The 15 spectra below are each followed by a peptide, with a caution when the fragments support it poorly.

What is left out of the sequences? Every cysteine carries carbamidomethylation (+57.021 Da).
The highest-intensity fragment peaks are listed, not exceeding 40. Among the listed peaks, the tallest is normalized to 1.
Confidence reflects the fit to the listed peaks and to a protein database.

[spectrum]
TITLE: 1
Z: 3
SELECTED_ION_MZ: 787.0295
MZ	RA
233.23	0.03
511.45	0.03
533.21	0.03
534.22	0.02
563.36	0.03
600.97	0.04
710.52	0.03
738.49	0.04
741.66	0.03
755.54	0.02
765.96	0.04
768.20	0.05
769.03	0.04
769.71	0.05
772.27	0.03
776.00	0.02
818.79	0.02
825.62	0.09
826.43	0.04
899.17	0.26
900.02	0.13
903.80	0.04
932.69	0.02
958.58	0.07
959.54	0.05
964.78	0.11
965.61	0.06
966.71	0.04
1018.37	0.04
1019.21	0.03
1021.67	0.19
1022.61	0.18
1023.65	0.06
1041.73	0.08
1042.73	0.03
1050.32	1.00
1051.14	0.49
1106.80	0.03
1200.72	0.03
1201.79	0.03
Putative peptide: FIGNMFDDEM[+15.9949]GKPGTFFYVK (highly likely)
PTMs: oxidation on M10; Molecular formula: C110H155N23O31S2; Error: -1.4 ppm; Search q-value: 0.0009; From protein: Phosphoglycerate dehydrogenase (CHLRE_07g344550v5, A0A2K3DKU5)
Fragment annotation: 958.58 y(8)+; 768.20 y(13)++; 825.62 y(14)++; 899.17 y(15)++; 964.78 y(16)++; 1021.67 y(17)++; 1050.32 y(18)++; 563.36 b(5)+; 233.23 a(2)+; 959.54 y(8)+ iso1

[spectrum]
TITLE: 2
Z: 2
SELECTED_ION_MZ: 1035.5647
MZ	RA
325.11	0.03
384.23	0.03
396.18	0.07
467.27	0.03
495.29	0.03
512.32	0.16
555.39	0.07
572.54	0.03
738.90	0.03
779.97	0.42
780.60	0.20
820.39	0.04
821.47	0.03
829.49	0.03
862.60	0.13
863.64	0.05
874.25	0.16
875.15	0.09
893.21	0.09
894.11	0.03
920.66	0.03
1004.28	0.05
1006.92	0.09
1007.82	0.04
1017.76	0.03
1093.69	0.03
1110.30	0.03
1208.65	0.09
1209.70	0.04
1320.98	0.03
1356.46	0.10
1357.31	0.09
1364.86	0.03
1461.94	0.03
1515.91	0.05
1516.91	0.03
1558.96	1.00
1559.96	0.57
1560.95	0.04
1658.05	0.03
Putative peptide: QAAAAVPPGAESSAPPLPPLTK (highly likely)
PTMs: none; Molecular formula: C93H152N24O29; Error: -0.4 ppm; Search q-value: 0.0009; From protein: Uncharacterized protein (CHLRE_07g313450v5, A0A2K3DII2)
Fragment annotation: 555.39 y(5)+; 862.60 y(8)+; 1364.86 y(14)+; 1461.94 y(15)+; 1558.96 y(16)+; 779.97 y(16)++; 1658.05 y(17)+; 829.49 y(17)++; 512.32 b(6)+; 1208.65 b(14)+; 1515.91 b(17)+; 325.11 b(4)-NH3+; 396.18 b(5)-NH3+; 495.29 b(6)-NH3+; 863.64 y(8)+ iso1; 1209.70 b(14)+ iso1; 1516.91 b(17)+ iso1; 1559.96 y(16)+ iso1

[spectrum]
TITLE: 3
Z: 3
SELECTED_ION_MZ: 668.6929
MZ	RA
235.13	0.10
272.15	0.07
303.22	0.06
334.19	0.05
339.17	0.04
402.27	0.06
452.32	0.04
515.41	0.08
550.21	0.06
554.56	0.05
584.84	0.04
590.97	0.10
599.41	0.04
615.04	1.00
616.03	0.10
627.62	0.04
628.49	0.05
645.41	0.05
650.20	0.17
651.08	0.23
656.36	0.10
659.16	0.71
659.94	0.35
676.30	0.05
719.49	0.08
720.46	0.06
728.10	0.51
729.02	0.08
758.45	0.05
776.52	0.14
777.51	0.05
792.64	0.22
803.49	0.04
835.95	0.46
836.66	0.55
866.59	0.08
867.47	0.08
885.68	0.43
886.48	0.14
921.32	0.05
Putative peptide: YAVSELLPDSTTVVKEPR (highly likely)
PTMs: none; Molecular formula: C89H146N22O30; Error: -0.3 ppm; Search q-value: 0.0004; From protein: Proton pump-interactor 1 (CHLRE_03g194350v5, A0A2K3DYI3)
Fragment annotation: 272.15 y(2)+; 628.49 y(5)+; 615.04 y(11)++; 728.10 y(13)++; 792.64 y(14)++; 835.95 y(15)++; 885.68 y(16)++; 590.97 y(16)+++; 921.32 y(17)++; 235.13 b(2)+; 334.19 b(3)+; 550.21 b(5)+; 776.52 b(7)+; 645.41 b(6)-H2O+; 758.45 b(7)-H2O+; 777.51 b(7)+ iso1

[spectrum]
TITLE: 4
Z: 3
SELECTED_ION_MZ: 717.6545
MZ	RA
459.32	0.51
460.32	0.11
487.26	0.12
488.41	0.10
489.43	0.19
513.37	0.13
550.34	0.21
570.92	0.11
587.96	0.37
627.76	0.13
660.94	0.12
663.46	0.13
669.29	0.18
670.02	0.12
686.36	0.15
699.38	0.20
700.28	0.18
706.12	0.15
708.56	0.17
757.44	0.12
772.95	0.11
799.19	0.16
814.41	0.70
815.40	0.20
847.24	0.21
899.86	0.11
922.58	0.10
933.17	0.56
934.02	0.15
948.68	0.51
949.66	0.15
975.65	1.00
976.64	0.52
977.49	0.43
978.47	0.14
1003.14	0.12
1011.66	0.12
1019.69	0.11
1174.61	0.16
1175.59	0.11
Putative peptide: GASAPTNNLANYYGACSYEK (more likely than not) or SASAPANNLANYYGACSYEK (less likely)
More than one peptide fits the precursor and some of the fragments.
Fragment annotation under the best match: 686.36 y(5)+; 757.44 y(6)+; 814.41 y(7)+; 489.43 y(8)++; 570.92 y(9)++; 627.76 y(10)++; 663.46 y(11)++; 933.17 y(16)++; 1011.66 b(11)+; 1174.61 b(12)+; 587.96 b(12)++; 669.29 b(13)++ or y(5)-NH3+; 1003.14 b(19)++ or y(18)-H2O++; 815.40 y(7)+ iso1; 1175.59 b(12)+ iso1

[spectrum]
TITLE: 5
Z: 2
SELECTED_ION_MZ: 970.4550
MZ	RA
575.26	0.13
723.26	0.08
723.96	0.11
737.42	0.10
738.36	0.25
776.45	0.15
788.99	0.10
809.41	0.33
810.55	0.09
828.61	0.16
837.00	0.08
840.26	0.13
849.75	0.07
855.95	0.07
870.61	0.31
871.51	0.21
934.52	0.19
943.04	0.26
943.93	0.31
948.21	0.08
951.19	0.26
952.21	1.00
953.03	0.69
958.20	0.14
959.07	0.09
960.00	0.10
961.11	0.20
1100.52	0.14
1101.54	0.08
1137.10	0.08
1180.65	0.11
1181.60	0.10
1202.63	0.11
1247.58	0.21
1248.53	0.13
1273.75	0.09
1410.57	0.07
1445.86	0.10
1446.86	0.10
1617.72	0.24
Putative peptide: VVDDTYFQYAYSDVVR (highly likely)
PTMs: none; Molecular formula: C89H126N20O29; Error: -2.3 ppm; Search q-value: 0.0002; From protein: Subtilase-like serine protease (VLE, A9ZNH0)
Fragment annotation: 575.26 y(5)+; 738.36 y(6)+; 809.41 y(7)+; 1100.52 y(9)+; 1247.58 y(10)+; 1410.57 y(11)+; 840.26 b(7)+; 1202.63 b(10)+; 810.55 y(7)+ iso1; 1101.54 y(9)+ iso1; 1248.53 y(10)+ iso1

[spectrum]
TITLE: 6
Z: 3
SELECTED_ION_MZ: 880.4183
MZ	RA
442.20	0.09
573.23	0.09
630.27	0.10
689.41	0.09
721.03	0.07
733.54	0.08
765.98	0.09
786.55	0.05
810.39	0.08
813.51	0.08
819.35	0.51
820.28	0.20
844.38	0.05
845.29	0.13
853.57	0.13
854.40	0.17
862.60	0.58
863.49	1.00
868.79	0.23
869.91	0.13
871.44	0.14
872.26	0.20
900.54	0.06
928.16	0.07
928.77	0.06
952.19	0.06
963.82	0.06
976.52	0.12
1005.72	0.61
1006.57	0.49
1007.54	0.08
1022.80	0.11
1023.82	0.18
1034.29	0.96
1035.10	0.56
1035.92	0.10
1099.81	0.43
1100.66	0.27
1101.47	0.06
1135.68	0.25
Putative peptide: LAWAMGPGGGEEVGAAHLMDVPQSMK (about even)
Fragment annotation: 689.41 y(6)+; 871.44 y(16)++; 928.77 y(18)++; 1005.72 y(20)++; 1034.29 y(21)++; 1099.81 y(22)++; 819.35 y(24)+++; 442.20 b(4)+; 630.27 b(6)+; 786.55 y(7)-H2O+; 862.60 y(16)-H2O++; 573.23 b(5)+ or y(5)-NH3+

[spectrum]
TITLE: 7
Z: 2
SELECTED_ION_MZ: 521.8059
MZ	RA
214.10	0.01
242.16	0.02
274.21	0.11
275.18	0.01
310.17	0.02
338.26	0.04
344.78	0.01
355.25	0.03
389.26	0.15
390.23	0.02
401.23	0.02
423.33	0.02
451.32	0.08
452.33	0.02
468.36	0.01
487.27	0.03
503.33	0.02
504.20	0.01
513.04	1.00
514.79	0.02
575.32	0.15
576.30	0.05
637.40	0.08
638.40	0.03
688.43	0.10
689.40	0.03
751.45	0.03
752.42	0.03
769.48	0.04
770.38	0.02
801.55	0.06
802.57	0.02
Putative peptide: QLILWDVR (almost certain)
PTMs: none; Molecular formula: C49H79N13O12; Error: +0.1 ppm; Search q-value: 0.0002; From protein: Histone-binding protein RBBP4-like N-terminal domain-containing protein (CHLRE_12g523200v5, A8J5R1)
Fragment annotation: 274.21 y(2)+; 389.26 y(3)+; 575.32 y(4)+; 688.43 y(5)+; 801.55 y(6)+; 242.16 b(2)+; 355.25 b(3)+; 468.36 b(4)+; 769.48 b(6)+; 338.26 b(3)-NH3+; 451.32 b(4)-NH3+; 637.40 b(5)-NH3+; 751.45 b(6)-H2O+; 513.04 precursor-H2O++; 390.23 y(3)+ iso1; 452.33 b(4)-NH3+ iso1; 576.30 y(4)+ iso1; 638.40 b(5)-NH3+ iso1; 689.40 y(5)+ iso1; 770.38 b(6)+ iso1; 802.57 y(6)+ iso1

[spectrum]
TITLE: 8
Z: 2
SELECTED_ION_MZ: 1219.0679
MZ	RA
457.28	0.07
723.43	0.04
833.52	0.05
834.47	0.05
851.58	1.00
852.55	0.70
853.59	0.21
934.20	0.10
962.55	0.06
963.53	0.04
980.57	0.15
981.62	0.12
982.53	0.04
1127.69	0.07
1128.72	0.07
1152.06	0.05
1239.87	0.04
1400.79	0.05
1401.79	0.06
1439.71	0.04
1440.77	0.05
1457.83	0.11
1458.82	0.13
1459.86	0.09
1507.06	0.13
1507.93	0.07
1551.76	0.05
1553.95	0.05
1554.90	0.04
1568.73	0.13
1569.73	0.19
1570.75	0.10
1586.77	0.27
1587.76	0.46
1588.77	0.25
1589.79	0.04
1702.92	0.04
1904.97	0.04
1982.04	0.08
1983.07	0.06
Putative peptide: SVEAFTTDEGWSFEPPSIFYK (highly likely)
PTMs: none; Molecular formula: C115H157N23O36; Error: +2.1 ppm; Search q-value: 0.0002; From protein: Crossover junction endonuclease MUS81-like HHH domain-containing protein (CHLRE_09g388726v5, A0A2K3DDZ0)
Fragment annotation: 457.28 y(3)+; 1127.69 y(9)+; 1400.79 y(11)+; 1457.83 y(12)+; 1440.77 y(12)-NH3+; 962.55 b(9)-H2O+; 1568.73 b(14)-H2O+; 851.58 y(7)+ or b(8)+; 980.57 b(9)+ or y(8)+; 1569.73 b(14)-NH3+ or y(13)-NH3+; 1586.77 b(14)+ or y(13)+

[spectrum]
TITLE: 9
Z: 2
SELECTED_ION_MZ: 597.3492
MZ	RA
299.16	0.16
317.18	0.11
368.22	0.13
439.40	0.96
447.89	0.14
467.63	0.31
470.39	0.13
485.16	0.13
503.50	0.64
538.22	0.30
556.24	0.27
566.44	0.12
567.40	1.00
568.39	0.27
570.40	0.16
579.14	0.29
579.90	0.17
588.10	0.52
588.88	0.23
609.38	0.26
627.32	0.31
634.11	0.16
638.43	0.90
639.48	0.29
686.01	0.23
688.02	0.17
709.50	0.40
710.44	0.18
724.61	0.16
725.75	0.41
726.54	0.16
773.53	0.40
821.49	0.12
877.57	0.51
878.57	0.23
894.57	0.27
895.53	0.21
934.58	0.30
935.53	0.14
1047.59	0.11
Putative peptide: TSAGPAAAPPIIK (almost certain)
PTMs: none; Molecular formula: C54H92N14O16; Error: +1.9 ppm; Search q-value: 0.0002; From protein: Protease Do-like PDZ domain-containing protein (CHLRE_14g617600v5, A8HNV3)
Fragment annotation: 470.39 y(4)+; 567.40 y(5)+; 638.43 y(6)+; 709.50 y(7)+; 877.57 y(9)+; 439.40 y(9)++; 934.58 y(10)+; 503.50 y(11)++; 317.18 b(4)+; 485.16 b(6)+; 556.24 b(7)+; 627.32 b(8)+; 821.49 b(10)+; 1047.59 b(12)+; 299.16 b(4)-H2O+; 609.38 b(8)-H2O+; 588.10 precursor-H2O++; 568.39 y(5)+ iso1; 639.48 y(6)+ iso1; 710.44 y(7)+ iso1; 878.57 y(9)+ iso1; 935.53 y(10)+ iso1

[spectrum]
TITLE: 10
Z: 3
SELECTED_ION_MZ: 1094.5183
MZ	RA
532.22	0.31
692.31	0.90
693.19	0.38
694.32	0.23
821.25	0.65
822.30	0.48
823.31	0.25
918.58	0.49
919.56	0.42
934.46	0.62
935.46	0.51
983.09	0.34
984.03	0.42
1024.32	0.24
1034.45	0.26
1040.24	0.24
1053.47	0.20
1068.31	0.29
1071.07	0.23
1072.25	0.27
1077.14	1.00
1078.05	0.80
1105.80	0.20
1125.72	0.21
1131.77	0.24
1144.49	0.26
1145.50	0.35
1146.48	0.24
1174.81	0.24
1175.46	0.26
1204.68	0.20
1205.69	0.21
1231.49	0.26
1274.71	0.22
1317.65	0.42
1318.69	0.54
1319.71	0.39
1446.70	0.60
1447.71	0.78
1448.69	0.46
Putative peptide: ATPGADLTTNYVIEPVSFGEDAVLECPEMR (highly likely)
PTMs: only the fixed ones; Molecular formula: C142H221N35O50S2; Error: +1.9 ppm; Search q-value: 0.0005; From protein: Phosphofructokinase domain-containing protein (CHLRE_12g553250v5, A8IYM0)
Fragment annotation: 532.22 y(4)+; 692.31 y(5)+; 821.25 y(6)+; 934.46 y(7)+; 918.58 y(16)++; 983.09 y(17)++; 1204.68 b(12)+; 1317.65 b(13)+; 1446.70 b(14)+; 1174.81 b(23)++; 1231.49 b(24)++; 693.19 y(5)+ iso1

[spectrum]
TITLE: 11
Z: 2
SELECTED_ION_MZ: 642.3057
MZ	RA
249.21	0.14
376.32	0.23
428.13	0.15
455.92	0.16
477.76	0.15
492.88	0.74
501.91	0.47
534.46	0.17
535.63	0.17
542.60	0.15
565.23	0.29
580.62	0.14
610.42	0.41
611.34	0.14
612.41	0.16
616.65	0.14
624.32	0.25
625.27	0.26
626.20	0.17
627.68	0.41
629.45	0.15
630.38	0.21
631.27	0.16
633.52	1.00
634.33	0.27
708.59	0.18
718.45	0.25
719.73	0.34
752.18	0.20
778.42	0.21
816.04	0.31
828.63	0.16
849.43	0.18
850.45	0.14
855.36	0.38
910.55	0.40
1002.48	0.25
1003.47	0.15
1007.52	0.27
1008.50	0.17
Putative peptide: LYSAANVM[+15.9949]AGDR (highly likely)
PTMs: oxidation on M8; Molecular formula: C53H86N16O19S; Error: -0.6 ppm; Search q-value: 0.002; From protein: V-SNARE coiled-coil homology domain-containing protein (CHLRE_12g558250v5, A0A2K3D5P0)
Fragment annotation: 565.23 y(5)+; 778.42 y(7)+; 849.43 y(8)+; 1007.52 y(10)+; 249.21 a(2)+; 633.52 precursor-H2O++; 1008.50 y(10)+ iso1

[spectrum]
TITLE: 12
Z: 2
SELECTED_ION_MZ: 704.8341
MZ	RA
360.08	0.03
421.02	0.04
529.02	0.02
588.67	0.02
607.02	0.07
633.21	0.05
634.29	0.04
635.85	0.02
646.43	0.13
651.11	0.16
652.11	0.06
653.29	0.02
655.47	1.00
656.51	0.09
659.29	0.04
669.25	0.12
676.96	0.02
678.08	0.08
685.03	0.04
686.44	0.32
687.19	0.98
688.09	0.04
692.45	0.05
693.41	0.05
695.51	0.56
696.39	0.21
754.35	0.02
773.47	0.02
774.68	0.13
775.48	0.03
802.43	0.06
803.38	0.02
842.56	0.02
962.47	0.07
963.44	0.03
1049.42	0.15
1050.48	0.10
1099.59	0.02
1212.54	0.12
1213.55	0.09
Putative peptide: VPYSCFPFTYK (almost certain)
PTMs: only the fixed ones; Molecular formula: C69H93N13O17S; Error: +0.2 ppm; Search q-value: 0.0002; From protein: 4-alpha-glucanotransferase (CHLRE_02g095126v5, A0A2K3E1T5)
Fragment annotation: 802.43 y(6)+; 962.47 y(7)+; 1049.42 y(8)+; 1212.54 y(9)+; 607.02 y(9)++; 360.08 b(3)+; 754.35 b(6)+; 1099.59 b(9)+; 646.43 y(10)-H2O++; 655.47 y(5)+ or y(10)++; 695.51 precursor-H2O++; 803.38 y(6)+ iso1; 963.44 y(7)+ iso1; 1050.48 y(8)+ iso1; 1213.55 y(9)+ iso1

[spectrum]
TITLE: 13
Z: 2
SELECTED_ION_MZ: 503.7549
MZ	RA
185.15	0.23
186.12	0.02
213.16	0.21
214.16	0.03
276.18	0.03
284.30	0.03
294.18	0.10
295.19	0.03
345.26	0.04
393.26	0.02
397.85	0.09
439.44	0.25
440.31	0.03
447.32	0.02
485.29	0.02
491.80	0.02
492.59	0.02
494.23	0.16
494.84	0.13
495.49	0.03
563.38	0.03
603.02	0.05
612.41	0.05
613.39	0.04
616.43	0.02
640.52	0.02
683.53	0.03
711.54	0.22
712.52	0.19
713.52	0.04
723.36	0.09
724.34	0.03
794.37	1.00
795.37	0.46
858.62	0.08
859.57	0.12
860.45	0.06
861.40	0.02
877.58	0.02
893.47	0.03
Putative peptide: LVACEWTK (almost certain)
PTMs: only the fixed ones; Molecular formula: C45H71N11O13S; Error: -0.1 ppm; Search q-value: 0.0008; From protein: Glycerol-3-phosphate dehydrogenase [NAD(+)] (CHLRE_10g421700v5, A0A2K3D977)
Fragment annotation: 563.38 y(4)+; 723.36 y(5)+; 794.37 y(6)+; 397.85 y(6)++; 893.47 y(7)+; 447.32 y(7)++; 213.16 b(2)+; 284.30 b(3)+; 860.45 b(7)+; 185.15 a(2)+; 494.84 precursor-H2O++; 724.34 y(5)+ iso1; 795.37 y(6)+ iso1; 861.40 b(7)+ iso1

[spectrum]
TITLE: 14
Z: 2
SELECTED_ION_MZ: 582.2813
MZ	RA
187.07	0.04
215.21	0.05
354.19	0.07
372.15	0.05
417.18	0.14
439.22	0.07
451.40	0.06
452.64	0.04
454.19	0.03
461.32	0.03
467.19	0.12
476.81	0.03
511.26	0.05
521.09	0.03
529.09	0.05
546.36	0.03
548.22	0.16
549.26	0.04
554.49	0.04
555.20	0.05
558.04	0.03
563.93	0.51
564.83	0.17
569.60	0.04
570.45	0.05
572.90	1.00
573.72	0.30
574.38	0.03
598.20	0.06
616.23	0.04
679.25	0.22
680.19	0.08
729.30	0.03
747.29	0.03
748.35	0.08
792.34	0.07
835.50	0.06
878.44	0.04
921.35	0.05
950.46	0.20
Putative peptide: ELEIMMNQR (almost certain)
PTMs: none; Molecular formula: C47H82N14O16S2; Error: +0.5 ppm; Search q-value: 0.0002; From protein: Small ribosomal subunit protein uS15c (CHLRE_17g731250v5, A0A2K3CQY8)
Fragment annotation: 417.18 y(3)+; 548.22 y(4)+; 679.25 y(5)+; 792.34 y(6)+; 921.35 y(7)+; 461.32 y(7)++; 372.15 b(3)+; 616.23 b(5)+; 747.29 b(6)+; 354.19 b(3)-H2O+; 467.19 b(4)-H2O+; 598.20 b(5)-H2O+; 729.30 b(6)-H2O+; 215.21 a(2)+; 572.90 precursor-H2O++; 549.26 y(4)+ iso1; 680.19 y(5)+ iso1

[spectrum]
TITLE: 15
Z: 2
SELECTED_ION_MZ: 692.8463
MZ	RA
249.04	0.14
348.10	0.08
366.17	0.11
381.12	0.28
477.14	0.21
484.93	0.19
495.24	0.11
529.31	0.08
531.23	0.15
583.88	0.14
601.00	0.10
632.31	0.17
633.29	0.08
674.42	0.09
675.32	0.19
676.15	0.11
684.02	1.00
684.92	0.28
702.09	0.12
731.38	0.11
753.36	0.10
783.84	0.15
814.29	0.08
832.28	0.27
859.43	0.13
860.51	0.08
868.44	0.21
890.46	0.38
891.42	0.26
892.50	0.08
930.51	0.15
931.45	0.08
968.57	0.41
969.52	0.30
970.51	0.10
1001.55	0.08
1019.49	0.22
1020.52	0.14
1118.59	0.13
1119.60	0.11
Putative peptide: EHVEPVGLEGYR (highly likely)
PTMs: none; Molecular formula: C61H93N17O20; Error: -0.2 ppm; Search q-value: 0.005; From protein: Large ribosomal subunit protein uL30m (CHLRE_05g234659v5, A0A2K3DSP9)
Fragment annotation: 890.46 y(8)+; 1019.49 y(9)+; 1118.59 y(10)+; 366.17 b(3)+; 495.24 b(4)+; 1001.55 y(9)-H2O+; 249.04 b(2)-H2O+; 348.10 b(3)-H2O+; 477.14 b(4)-H2O+; 684.02 precursor-H2O++; 891.42 y(8)+ iso1; 1020.52 y(9)+ iso1; 1119.60 y(10)+ iso1

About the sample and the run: Origin (species): Chlamydomonas reinhardtii. The protease here was trypsin. Fragment tolerance: 0.5 m/z.